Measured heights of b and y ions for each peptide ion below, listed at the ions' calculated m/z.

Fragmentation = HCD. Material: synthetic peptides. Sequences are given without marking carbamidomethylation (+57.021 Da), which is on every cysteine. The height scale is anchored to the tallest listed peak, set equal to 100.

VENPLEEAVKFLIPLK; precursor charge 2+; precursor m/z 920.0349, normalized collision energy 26
357.250  100 = y3
748.958  53 = y13 2+
805.979  41 = y14 2+
1482.820  23 = b13
981.489  17 = b9
470.334  15 = y4
882.420  14 = b8
1157.729  14 = y10
730.486  11 = y6
858.581  11 = y7
1028.687  11 = y9
1286.772  11 = y11
1496.909  10 = y13
229.118  9 = b2
343.161  9 = b3
682.341  9 = b6
1369.736  9 = b12
147.113  8 = y1
811.383  7 = b7
1256.652  7 = b11
870.501  6 = y15 2+
957.650  6 = y8
440.214  2 = b4
553.298  2 = b5
790.440  2 = b14 2+
1399.856  2 = y12
1610.952  2 = y14

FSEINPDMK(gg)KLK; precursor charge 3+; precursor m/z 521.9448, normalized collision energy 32
973.550  100 = y7
487.279  74 = y7 2+
708.879  48 = y11 2+
544.300  45 = y8 2+
1087.593  29 = y8
600.842  24 = y9 2+
761.470  23 = y5
235.108  19 = b2
665.363  19 = y10 2+
147.113  16 = y1
876.497  13 = y6
630.430  12 = y4
260.197  11 = y2
388.292  7 = y3
364.150  6 = b3
1200.677  5 = y9
381.239  4 = y5 2+
438.752  3 = y6 2+
591.277  3 = b5
477.234  2 = b4

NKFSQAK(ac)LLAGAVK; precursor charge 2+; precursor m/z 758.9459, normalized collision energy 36
1127.678  100 = y11
243.145  93 = b2
390.214  86 = b3
445.277  86 = y5
374.240  79 = y4
558.361  69 = y6
1274.747  65 = y12
147.113  62 = y1
912.588  62 = y9
671.445  51 = y7
246.181  45 = y2
841.551  39 = y8
959.531  31 = b8
317.218  22 = y3
846.447  20 = b7
1040.646  20 = y10
477.246  15 = b4
676.341  12 = b6
423.727  10 = b7 2+
1072.615  10 = b9
605.304  9 = b5
701.924  5 = y13 2+
1271.711  5 = b12
480.269  4 = b8 2+
1200.674  4 = b11
1143.652  3 = b10

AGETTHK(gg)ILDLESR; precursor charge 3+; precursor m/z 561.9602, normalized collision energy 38
619.305  100 = y5
504.278  99 = y4
732.389  99 = y6
845.473  73 = y7
262.151  72 = y2
1087.611  42 = y8
129.066  29 = b2
612.838  29 = y9 2+
391.194  26 = y3
175.119  19 = y1
806.918  16 = y13 2+
839.401  12 = b7
1224.670  10 = y9
713.886  8 = y11 2+
597.263  7 = b6
663.362  7 = y10 2+
258.108  6 = b3
778.407  6 = y12 2+
359.156  3 = b4
952.485  3 = b8
1325.717  3 = y10

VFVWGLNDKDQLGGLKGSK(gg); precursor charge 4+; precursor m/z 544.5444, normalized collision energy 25
247.144  100 = b2
822.439  87 = y15 2+
610.655  58 = y16 3+
643.678  51 = y17 3+
793.928  39 = y14 2+
760.431  31 = y7
915.479  27 = y16 2+
703.410  20 = y6
737.386  18 = y13 2+
346.213  17 = b3
530.285  14 = b9 2+
548.629  13 = y15 3+
529.621  12 = y14 3+
646.388  9 = y5
692.701  9 = y18 3+
680.365  7 = y12 2+
261.156  6 = y1
405.209  5 = y3
533.304  5 = y4
873.515  5 = y8
352.208  4 = y6 2+
380.719  4 = y7 2+
437.261  4 = y8 2+
532.292  4 = b4
651.828  4 = b11 2+
622.852  3 = y11 2+
348.188  2 = y2
453.912  2 = y12 3+
323.698  1 = y5 2+
491.927  1 = y13 3+
501.291  1 = y9 2+
708.370  1 = b12 2+

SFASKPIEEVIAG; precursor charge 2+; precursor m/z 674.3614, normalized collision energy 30
1088.562  100 = b10
989.494  98 = b9
495.251  52 = b9 2+
235.108  35 = b2
147.076  27 = y2
544.785  20 = b10 2+
260.160  19 = y3
306.145  14 = b3
860.451  10 = b8
393.177  8 = b4
521.272  8 = b5
1201.646  6 = b11
430.729  5 = b8 2+
731.409  5 = b7
1113.615  4 = y11
521.793  2 = y10 2+
601.327  2 = b11 2+
617.314  2 = y6
1042.578  2 = y10
618.325  1 = b6

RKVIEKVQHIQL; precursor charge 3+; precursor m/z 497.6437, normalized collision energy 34
559.843  100 = b9 2+
616.385  45 = b10 2+
626.398  18 = b5
132.102  14 = y1
260.160  11 = y2
377.750  8 = b6 2+
427.285  8 = b7 2+
384.272  7 = b3
754.493  6 = b6
497.356  5 = b4
680.415  5 = b11 2+
510.303  4 = y4
737.430  4 = y6
853.562  4 = b7
285.203  3 = b2
491.314  3 = b8 2+
981.620  3 = b8
249.182  2 = b4 2+
433.266  2 = y7 2+
638.362  2 = y5

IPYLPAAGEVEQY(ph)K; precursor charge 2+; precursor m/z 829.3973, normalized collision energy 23
1171.503  100 = y10
487.292  47 = b4
374.207  44 = b3
772.855  41 = y13 2+
586.255  16 = y10 2+
1284.587  10 = y11
211.144  9 = b2
932.376  9 = y7
642.797  8 = y11 2+
726.419  7 = b7
1003.413  7 = y8
1447.651  6 = y12
147.113  3 = y1
655.381  3 = b6
1074.450  3 = y9
518.201  2 = y3
647.244  2 = y4
1011.551  2 = b10

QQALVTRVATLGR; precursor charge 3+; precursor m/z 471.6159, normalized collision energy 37
578.862  100 = y11 2+
486.801  70 = y9 2+
543.343  44 = y10 2+
437.267  41 = y8 2+
175.119  26 = y1
517.309  25 = y5
616.378  20 = y6
446.272  14 = y4
642.891  13 = y12 2+
345.224  6 = y3
386.743  5 = y7 2+
232.140  4 = y2
257.124  2 = b2
967.568  2 = b9

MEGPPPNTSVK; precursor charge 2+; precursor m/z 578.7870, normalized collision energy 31
742.409  100 = y7
896.484  89 = y9
420.235  50 = y8 2+
261.090  36 = b2
645.357  32 = y6
839.462  26 = y8
371.708  16 = y7 2+
318.112  15 = b3
1025.526  14 = y10
448.745  12 = y9 2+
147.113  4 = y1
434.261  3 = y4
333.213  2 = y3
548.304  2 = y5
415.165  1 = b4
512.217  1 = b5

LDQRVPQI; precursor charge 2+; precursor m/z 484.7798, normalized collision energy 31
612.346  100 = b5
513.278  75 = b4
740.441  70 = y6
855.468  66 = y7
837.458  47 = b7
132.102  36 = y1
357.213  34 = y3
355.203  28 = b6 2+
229.118  26 = b2
306.677  14 = b5 2+
260.160  12 = y2

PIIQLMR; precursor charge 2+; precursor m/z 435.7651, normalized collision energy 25
660.386  100 = y5
211.144  36 = b2
547.302  26 = y4
773.470  24 = y6
419.243  8 = y3
324.228  5 = b3
175.119  4 = y1
306.159  3 = y2
330.697  2 = y5 2+
452.287  2 = b4
565.371  2 = b5

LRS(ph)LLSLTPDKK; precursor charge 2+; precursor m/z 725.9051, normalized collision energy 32
275.208  100 = y2
487.287  77 = y4
1176.602  44 = b10
663.359  35 = b5
147.113  34 = y1
788.451  23 = y7
588.335  19 = y5
964.523  17 = b8
437.191  14 = b3
270.192  11 = b2
550.275  10 = b4